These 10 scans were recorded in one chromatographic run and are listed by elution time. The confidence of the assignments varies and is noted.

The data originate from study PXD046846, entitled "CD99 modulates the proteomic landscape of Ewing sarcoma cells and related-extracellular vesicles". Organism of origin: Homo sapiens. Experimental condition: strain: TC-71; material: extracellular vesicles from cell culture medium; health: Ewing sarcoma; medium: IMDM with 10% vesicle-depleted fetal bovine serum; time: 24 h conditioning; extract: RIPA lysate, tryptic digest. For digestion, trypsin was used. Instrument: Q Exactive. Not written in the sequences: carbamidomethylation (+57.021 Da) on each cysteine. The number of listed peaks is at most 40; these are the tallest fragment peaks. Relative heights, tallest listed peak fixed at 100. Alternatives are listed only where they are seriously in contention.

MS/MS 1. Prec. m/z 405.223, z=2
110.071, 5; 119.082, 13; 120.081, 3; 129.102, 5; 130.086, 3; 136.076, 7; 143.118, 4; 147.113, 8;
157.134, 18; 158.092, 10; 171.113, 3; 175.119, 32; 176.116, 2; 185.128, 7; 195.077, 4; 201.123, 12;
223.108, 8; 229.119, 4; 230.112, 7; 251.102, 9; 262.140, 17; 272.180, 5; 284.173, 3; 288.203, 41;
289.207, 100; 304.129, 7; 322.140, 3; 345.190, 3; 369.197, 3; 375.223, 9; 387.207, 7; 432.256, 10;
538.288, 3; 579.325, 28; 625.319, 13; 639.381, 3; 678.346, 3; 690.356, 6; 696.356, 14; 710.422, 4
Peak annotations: y1+ = 147.113 | y2+ = 262.140 | y3+ = 375.223 | y4+ = 538.288 | y5+ = 625.319 | y6+ = 696.356 | b2+ = 185.128 | y1-H2O+ = 129.102 | y1-NH3+ = 130.086 | y6-H2O+ = 678.346 | a2+ = 157.134 | int(ASY-H2O) = 304.129 | int(ASY) = 322.140 | Y immonium = 136.076
Assignment: LASYLDK, 98%
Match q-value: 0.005 | Observed mass: 808.431 Da

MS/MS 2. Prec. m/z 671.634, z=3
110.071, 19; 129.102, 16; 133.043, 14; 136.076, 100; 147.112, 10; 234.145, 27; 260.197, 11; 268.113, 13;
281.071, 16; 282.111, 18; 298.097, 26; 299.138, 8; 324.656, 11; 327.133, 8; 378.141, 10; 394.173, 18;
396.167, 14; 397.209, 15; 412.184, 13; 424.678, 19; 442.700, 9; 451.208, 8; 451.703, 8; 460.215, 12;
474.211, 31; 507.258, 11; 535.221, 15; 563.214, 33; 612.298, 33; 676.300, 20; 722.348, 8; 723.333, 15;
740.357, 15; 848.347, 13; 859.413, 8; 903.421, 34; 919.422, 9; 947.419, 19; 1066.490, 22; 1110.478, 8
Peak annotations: none
Assignment: unknown
Observed mass: 2011.880 Da

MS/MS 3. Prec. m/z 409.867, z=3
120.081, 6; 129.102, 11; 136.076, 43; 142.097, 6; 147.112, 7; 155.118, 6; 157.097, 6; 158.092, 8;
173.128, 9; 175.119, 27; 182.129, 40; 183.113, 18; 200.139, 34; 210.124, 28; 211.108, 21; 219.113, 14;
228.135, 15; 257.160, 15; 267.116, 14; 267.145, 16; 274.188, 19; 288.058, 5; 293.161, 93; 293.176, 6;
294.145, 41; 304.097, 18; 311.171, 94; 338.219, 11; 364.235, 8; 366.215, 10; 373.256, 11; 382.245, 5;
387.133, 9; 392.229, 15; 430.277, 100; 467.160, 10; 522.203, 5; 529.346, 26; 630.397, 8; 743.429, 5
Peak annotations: y1+ = 175.119 | y2+ = 274.188 | y3+ = 373.256 | y4+ = 430.277 | y5+ = 529.346 | y6+ = 630.397 | b4+ = 467.160 | y1-NH3+ = 158.092 | y2-NH3+ = 257.160 | y7-H2O+ = 743.429 | a2+ = 267.116 | int(MDG) = 304.097 | Y immonium = 136.076
Assignment: YMDGMTVGVVR, 99%
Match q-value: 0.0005 | Observed mass: 1226.579 Da

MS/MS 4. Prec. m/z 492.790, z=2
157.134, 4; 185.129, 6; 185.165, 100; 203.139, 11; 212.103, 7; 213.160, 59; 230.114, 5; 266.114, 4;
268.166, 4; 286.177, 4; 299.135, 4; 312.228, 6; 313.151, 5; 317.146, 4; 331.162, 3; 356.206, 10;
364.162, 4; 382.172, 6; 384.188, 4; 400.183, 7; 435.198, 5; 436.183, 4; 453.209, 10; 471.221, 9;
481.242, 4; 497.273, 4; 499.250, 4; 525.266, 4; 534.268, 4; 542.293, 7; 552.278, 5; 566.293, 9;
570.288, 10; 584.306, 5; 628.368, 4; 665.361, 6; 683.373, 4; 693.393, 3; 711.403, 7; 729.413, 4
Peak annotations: none
Assignment: unknown
Observed mass: 983.565 Da

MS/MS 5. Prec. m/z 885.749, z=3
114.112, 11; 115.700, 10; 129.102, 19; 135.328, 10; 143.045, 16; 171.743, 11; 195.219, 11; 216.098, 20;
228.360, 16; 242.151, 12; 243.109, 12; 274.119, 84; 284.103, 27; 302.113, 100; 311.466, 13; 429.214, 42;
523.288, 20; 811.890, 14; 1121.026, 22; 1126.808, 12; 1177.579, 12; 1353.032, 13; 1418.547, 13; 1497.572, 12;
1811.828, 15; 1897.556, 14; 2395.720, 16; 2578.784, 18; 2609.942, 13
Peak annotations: none
Assignment: no peptide assigned
Observed mass: 2654.225 Da

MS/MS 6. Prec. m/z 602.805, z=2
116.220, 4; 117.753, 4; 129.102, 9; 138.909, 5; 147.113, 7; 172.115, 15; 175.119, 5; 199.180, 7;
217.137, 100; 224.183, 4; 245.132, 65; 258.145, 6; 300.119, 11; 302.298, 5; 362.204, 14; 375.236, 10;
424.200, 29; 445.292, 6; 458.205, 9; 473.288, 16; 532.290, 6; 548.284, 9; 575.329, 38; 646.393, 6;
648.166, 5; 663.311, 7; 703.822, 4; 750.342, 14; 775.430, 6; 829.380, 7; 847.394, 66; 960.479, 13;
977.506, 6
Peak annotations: none
Assignment: none found
Observed mass: 1203.595 Da

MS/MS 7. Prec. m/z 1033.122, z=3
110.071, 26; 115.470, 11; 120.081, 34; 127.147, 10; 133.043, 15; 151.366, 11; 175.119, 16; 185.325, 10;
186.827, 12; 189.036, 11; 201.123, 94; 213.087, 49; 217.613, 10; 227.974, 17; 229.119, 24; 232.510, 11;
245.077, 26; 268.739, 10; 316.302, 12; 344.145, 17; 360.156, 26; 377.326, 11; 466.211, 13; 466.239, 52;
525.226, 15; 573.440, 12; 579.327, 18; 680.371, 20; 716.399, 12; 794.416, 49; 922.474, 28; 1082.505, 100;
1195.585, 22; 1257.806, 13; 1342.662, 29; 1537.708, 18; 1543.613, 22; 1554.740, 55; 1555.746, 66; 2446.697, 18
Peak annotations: y1+ = 175.119 | y4+ = 466.239 | y5+ = 579.327 | y6+ = 680.371 | y7+ = 794.416 | y8+ = 922.474 | y9+ = 1082.505 | y10+ = 1195.585 | y11+ = 1342.662 | y13+ = 1554.740 | b2+ = 229.119 | b3+ = 344.145 | b13+ = 1543.613 | y13-NH3+ = 1537.708 | a2+ = 201.123 | int(PD) = 213.087 | int(DE) = 245.077 | int(PDF) = 360.156 | int(IHNC) = 525.226 | H immonium = 110.071 | F immonium = 120.081 | C(cam) immonium = 133.043 | y13+ iso1 = 1555.746
Assignment: DIDECESGIHNCLPDFICQNTLGSFR, 90%
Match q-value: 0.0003 | Observed mass: 3096.344 Da

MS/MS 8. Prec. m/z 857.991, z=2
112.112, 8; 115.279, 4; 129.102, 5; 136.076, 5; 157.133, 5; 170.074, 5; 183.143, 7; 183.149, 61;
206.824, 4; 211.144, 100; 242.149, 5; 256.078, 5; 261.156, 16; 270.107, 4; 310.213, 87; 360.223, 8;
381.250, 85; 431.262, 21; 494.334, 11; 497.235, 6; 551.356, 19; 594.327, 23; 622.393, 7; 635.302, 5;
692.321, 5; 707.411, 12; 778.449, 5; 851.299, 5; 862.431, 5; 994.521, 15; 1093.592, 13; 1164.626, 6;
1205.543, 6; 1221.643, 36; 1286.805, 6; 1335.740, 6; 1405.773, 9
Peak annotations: none
Assignment: not identified
Observed mass: 1713.967 Da

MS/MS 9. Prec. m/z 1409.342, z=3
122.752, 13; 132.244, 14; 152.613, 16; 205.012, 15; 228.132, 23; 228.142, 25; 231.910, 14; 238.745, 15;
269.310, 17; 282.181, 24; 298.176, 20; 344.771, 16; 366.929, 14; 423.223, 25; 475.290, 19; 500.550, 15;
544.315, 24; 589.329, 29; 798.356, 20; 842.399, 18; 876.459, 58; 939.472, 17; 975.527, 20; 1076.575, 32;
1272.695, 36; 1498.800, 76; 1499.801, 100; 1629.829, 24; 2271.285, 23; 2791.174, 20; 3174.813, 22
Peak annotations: none
Assignment: unidentified
Observed mass: 4225.004 Da

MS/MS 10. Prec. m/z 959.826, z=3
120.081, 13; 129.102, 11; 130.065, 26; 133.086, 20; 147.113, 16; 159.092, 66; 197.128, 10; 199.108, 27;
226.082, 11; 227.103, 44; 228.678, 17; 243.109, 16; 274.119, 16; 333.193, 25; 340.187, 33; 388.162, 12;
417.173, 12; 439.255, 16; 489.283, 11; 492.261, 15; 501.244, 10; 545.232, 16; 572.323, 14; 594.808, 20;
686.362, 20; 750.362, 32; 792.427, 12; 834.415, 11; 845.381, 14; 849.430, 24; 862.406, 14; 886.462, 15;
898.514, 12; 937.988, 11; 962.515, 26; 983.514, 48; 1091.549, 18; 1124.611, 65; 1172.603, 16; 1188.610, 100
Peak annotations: y1+ = 147.113 | y2+ = 333.193 | y4+ = 489.283 | y6+ = 750.362 | y7+ = 849.430 | y8+ = 962.515 | y9+ = 1091.549 | y10+ = 1188.610 | y10++ = 594.808 | b4+ = 417.173 | b5+ = 545.232 | b8+ = 862.406 | y1-H2O+ = 129.102 | y5-CH4SO+ = 572.323 | y6-CH4SO+ = 686.362 | y8-CH4SO+ = 898.514 | y10-CH4SO+ = 1124.611 | b8-NH3+ = 845.381 | b11-NH3+ = 1172.603 | a8+ = 834.415 | int(PE-CO) = 199.108 | int(PE) = 227.103 | int(QN) = 243.109 | int(SW) = 274.119 | int(IPE) = 340.187 | int(SWN) = 388.162 | int(PELV) = 439.255 | int(LSWN) = 501.244 | F immonium = 120.081 | W immonium = 159.092
Assignment: SSQNQFGILTLSWNIPELVNM[+15.9949]GVWK, 90%
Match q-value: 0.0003 | Observed mass: 2876.456 Da